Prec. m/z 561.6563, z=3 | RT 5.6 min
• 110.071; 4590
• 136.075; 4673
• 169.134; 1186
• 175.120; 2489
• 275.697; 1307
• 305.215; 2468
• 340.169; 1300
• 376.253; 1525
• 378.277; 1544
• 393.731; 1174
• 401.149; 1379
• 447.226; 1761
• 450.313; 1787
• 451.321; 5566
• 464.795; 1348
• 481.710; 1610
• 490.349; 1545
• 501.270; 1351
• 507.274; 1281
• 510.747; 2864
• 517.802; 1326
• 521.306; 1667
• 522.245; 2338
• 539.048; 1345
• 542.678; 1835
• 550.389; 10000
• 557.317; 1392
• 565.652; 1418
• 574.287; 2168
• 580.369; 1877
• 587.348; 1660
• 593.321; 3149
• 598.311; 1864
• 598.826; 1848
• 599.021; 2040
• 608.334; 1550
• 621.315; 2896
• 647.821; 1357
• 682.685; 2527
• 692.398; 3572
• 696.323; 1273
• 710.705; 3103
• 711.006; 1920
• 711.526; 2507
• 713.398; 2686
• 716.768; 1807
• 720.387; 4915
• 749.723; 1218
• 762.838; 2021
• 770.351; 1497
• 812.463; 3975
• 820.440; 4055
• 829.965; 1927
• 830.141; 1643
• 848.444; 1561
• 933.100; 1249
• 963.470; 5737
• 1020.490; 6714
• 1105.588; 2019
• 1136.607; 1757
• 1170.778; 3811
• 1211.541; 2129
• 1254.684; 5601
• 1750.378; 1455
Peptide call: RFSMVVQDGIVK(tmtpro)
Probability: 0.99
Competing matches: none
Modifications: a TMTpro tag on K12; Theoretical neutral mass: 1681.9510 Da; Error: -2.3 ppm; Matched intensity: 32%; Backbone bonds with an ion: 8 of 11; Protein: Peroxiredoxin-5, mitochondrial (PRDX5, P30044); Residues: 180-191; Precursor neutral mass: 1681.947 Da; Order taken from the database: R1-M4
Assignments: y1 at 451.321; y2 at 550.389; y2^2 at 275.697; b4 at 522.245; b5 at 621.315; b6 at 720.387; b7 at 848.444; b8 at 963.470; b9 at 1020.490; b9^2 at 510.747; a5 at 593.321; cleaved tag at 305.215

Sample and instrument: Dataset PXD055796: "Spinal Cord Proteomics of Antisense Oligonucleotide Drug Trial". The sample is from Homo sapiens. Proteolysis: trypsin. Acquisition details: instrument Orbitrap Astral, fragmentation HCD.